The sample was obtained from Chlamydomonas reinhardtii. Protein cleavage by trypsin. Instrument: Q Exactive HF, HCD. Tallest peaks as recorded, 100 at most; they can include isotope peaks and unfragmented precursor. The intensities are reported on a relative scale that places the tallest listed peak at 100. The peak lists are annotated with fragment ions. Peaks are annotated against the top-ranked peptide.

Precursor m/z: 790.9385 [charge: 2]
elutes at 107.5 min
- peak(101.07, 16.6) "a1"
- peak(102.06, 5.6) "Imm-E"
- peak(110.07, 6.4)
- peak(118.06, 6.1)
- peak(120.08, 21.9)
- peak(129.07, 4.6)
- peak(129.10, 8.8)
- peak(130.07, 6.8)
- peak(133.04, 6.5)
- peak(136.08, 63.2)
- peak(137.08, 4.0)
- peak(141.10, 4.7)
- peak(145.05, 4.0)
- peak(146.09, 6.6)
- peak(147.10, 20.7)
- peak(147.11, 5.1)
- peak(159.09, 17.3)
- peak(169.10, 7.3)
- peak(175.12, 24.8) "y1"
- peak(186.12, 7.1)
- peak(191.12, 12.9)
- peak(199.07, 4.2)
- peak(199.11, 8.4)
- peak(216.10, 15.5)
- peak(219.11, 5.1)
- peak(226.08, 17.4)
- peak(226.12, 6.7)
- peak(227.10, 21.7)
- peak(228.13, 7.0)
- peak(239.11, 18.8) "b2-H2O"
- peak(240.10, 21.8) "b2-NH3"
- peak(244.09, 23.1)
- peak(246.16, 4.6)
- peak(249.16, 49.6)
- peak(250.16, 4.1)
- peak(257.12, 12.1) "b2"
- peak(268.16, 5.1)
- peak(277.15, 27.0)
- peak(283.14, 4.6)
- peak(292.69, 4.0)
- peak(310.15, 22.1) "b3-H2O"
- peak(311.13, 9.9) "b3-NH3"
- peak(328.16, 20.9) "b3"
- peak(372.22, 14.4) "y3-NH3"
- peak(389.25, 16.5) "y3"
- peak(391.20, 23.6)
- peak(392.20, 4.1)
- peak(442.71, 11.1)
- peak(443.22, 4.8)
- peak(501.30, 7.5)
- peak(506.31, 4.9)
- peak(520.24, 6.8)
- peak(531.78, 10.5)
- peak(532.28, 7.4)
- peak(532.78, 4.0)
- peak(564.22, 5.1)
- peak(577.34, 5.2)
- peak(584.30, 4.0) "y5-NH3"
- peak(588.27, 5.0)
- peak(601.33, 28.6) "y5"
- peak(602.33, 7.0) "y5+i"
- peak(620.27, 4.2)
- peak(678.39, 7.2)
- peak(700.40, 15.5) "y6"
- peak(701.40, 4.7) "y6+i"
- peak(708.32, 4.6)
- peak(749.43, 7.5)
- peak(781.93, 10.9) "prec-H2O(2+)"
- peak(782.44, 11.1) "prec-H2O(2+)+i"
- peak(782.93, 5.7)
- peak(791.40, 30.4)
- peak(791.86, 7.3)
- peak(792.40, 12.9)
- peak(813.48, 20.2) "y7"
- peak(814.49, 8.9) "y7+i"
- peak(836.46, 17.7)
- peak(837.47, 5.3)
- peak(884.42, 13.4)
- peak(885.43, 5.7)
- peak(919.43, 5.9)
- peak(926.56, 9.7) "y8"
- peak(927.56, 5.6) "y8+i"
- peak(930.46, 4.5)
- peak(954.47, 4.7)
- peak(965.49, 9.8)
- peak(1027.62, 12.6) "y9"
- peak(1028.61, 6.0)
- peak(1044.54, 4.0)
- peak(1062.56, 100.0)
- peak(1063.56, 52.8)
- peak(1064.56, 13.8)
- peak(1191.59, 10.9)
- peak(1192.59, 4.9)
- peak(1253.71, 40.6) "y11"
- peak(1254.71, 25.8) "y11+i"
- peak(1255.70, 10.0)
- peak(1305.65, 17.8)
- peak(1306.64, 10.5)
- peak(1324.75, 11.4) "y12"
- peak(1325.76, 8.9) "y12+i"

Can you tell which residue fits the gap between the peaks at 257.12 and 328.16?
gap=71.04; residue=alanine (A); residue mass=71.04

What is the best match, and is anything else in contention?
1) QQAPETIIVPDTLR [0.99]
Probably mixed in: YLNEPESATAFLAR/2 at m/z 791.40, with 246.16: y2, 277.15: b2, 391.20: b3, 506.31: y4, 520.24: b4, 577.34: y5, 678.39: y6, 749.43: y7, 836.46: y8, 1062.56: y10, 1191.59: y11, 1305.65: y12